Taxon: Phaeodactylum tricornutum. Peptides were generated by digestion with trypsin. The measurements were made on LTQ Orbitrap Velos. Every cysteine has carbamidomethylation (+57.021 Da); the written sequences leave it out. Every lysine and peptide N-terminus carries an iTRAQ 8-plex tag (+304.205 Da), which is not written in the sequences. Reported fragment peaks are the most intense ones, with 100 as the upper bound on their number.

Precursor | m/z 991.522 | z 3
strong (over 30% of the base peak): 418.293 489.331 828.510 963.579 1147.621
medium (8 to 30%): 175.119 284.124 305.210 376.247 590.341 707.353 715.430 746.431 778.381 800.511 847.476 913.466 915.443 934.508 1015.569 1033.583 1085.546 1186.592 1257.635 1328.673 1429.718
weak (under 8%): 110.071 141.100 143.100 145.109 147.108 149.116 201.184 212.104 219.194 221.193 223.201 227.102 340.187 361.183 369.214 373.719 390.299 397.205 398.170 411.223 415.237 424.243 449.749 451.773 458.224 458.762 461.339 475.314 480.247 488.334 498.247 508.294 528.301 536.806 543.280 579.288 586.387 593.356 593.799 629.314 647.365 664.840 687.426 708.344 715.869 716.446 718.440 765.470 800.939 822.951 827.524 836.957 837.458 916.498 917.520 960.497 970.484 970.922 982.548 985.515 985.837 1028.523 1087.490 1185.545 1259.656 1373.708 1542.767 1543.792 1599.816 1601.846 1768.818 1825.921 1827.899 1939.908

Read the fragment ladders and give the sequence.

The precursor, m/z 991.522 with charge state 3+, has neutral mass 2971.544 Da.

From the C-terminus, the y series, with water plus one proton (19.018) as its origin:
y1 175.119: +156.101 = R
y 361.183: +186.064 = a gap, perhaps W, or A + D, or E + G
y 579.288: +218.105 = a gap, perhaps A + F
y 707.353: +128.065 = Q
y 778.381: +71.028 = A
y 915.443: +137.062 = H
y 1028.523: +113.080 = L/I
y 1085.546: +57.023 = G
y 1186.592: +101.046 = T
y 1257.635: +71.043 = A
y 1328.673: +71.038 = A
y 1429.718: +101.045 = T
y 1599.816: +170.098 = a gap, perhaps A + V, or G + L/I
y 1825.921: +226.105 = a gap, perhaps E + P
Intact peptide (MH+) less the final y ion: 1146.63 = unidentified residues

In the b series, reading runs from the N-terminus and begins at a proton (1.007):
b1 376.247: +375.240 = A with the terminal +304.21
b2 475.314: +99.067 = V
b3 590.341: +115.027 = D
b4 647.365: +57.024 = G
b5 746.431: +99.066 = V
b6 847.476: +101.045 = T
b7 934.508: +87.032 = S
b8 1033.583: +99.075 = V
b9 1147.621: +114.038 = N
b11 1373.708: +226.087 = a gap, perhaps E + P

Putting the steps together: AVDGVTSVN[226.087 Da][170.098 Da]TAATGLHAQ[218.105 Da][186.064 Da]R. This is not a full sequence. Read L as L or I.

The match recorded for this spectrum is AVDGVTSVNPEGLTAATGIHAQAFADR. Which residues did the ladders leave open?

226.087 = PE (calculated 226.095)
170.098 = GL (calculated 170.106)
218.105 = AF (calculated 218.106)
186.064 = AD (calculated 186.064)
Total: 2971.531 Da calculated, 2971.544 Da from the precursor.

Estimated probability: 0.99
Peaks accounted for: b9 = 1147.621, y14 = 1429.718, y11 = 1186.592, y13 = 1328.673, b5 = 746.431, y8 = 915.443, y12 = 1257.635, y7 = 778.381, y10 = 1085.546, y18 2+ = 913.466, b8 = 1033.583, b3 = 590.341, b7 = 934.508, internal PEG = 284.124, tag ion = 305.210, b1 = 376.247, y6 = 707.353, y1 = 175.119, b8-H2O = 1015.569, b6 = 847.476, b7-H2O = 916.498, b2 = 475.314, y8 2+ = 458.224, internal PE = 227.102, b4 = 647.365, y5 = 579.288, y16 = 1599.816, precursor-NH3 3+ = 985.837, immonium H = 110.071, y11 2+ = 593.799, y18 = 1825.921, y3 = 361.183, y13 2+ = 664.840, y12 2+ = 629.314, a5 = 718.440, y9 = 1028.523, y10 2+ = 543.280, y19 2+ = 970.484, b11 = 1373.708, precursor-H2O 3+ = 985.515, internal PEGL = 397.205, internal NP = 212.104